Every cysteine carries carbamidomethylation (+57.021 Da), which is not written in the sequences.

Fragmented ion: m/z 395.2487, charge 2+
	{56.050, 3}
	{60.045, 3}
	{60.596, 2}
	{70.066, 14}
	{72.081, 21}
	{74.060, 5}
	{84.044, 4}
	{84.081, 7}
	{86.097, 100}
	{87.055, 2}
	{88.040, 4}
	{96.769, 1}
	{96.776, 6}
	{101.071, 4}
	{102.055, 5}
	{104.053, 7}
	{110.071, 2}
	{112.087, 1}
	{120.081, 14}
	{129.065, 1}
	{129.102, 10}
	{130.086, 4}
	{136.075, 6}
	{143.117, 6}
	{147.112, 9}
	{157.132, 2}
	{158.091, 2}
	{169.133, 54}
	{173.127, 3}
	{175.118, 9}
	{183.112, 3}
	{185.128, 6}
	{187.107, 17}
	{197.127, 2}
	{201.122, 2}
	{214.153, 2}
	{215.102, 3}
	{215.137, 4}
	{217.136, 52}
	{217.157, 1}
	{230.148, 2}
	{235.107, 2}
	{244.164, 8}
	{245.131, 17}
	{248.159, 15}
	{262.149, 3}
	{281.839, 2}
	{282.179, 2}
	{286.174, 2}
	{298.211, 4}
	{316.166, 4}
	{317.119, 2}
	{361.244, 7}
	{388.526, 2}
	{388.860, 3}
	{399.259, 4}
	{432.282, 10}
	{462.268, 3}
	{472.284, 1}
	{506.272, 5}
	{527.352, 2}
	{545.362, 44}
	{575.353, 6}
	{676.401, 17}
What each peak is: 147.112: y1 +K; 248.159: y2 +T; 361.244: y3 +L; 432.282: y4 +A; 545.362: y5 +L; 676.401: y6 +M; 245.131: b2 +LM; 129.102: y1-H2O; 130.086: y1-NH3; 230.148: y2-H2O; 527.352: y5-H2O; 217.136: a2; 157.132: LA-CO internal; 185.128: LA internal; 197.127: LT-H2O internal; 215.137: LT internal; 286.174: ALT internal; 298.211: LAL internal; 316.166: MLA internal; 399.259: LALT internal; 74.060: imm T; 84.081: imm K-NH3; 86.097: imm L/I; 104.053: imm M
Peptide: LMLALTK, 99%
Modified residues: none
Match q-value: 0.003
Residues the ladder does not order: none

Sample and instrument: Proteolysis: trypsin. The instrument was Q Exactive, and the fragmentation method was HCD.